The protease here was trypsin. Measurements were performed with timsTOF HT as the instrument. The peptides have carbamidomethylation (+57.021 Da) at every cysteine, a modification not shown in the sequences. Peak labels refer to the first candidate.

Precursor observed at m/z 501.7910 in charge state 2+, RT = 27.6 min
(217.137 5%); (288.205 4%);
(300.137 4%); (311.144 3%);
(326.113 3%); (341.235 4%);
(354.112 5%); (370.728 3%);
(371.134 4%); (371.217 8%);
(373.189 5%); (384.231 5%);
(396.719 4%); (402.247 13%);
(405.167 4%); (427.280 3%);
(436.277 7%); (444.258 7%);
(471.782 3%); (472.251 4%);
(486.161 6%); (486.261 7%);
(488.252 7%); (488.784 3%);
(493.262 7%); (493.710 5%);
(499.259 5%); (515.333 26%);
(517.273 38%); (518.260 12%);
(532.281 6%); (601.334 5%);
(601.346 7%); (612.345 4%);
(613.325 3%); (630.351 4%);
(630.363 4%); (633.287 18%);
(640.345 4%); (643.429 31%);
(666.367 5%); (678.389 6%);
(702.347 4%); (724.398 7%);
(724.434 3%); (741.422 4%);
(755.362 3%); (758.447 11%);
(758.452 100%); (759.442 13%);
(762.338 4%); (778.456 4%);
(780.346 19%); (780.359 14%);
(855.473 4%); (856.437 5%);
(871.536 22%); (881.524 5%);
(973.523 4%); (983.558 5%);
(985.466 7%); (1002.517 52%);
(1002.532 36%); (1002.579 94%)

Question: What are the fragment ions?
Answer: {"a2": 217.137, "y2": 288.205, "y6-H2O++": 370.728, "y6-NH3++": 371.217, "y3": 402.247, "y7++": 436.277, "b4": 488.252, "y4": 515.333, "b5": 601.334, "y5": 643.429, "y6-NH3": 741.422, "y6": 758.452, "y7": 871.536, "p": 1002.579}

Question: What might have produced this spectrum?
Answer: MIDKINIR [0.99]